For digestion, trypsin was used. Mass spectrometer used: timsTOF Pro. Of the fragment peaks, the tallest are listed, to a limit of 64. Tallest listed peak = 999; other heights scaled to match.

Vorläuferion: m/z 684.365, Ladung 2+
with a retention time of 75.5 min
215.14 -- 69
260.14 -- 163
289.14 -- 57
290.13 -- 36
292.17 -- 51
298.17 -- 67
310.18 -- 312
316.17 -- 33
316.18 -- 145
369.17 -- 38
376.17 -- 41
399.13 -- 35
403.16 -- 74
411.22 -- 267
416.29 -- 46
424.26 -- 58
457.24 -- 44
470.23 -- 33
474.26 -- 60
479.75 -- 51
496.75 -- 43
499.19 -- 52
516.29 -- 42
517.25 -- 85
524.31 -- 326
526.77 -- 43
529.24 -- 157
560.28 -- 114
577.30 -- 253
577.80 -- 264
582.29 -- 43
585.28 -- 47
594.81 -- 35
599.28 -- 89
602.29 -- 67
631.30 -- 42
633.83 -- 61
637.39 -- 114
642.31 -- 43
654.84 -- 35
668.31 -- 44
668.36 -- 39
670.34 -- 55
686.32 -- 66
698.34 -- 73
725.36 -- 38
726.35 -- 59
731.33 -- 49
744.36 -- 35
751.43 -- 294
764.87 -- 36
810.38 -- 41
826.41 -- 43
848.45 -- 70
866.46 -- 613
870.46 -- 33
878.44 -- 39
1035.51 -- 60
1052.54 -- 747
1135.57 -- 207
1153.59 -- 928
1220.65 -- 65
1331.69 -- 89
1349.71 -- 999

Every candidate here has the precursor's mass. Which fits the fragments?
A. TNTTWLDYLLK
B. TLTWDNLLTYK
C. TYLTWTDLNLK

The answer is B. Compare the matched b and y ions: 1 for A, 14 for B and 1 for C.

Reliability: 99%
Fragment assignments: 310.18 is y2, 411.22 is y3, 524.31 is y4, 637.39 is y5, 751.43 is y6, 866.46 is y7, 1052.54 is y8, 526.77 is y8++, 1153.59 is y9, 577.30 is y9++, 633.83 is y10++, 215.14 is b2, 316.18 is b3, 731.33 is b6, 292.17 is y2-H2O, 848.45 is y7-H2O, 1035.51 is y8-NH3, 1135.57 is y9-H2O, 298.17 is b3-H2O, 599.28 is b5-H2O, 826.41 is b7-H2O, 403.16 is internal TWD, 577.80 is y9++ 13C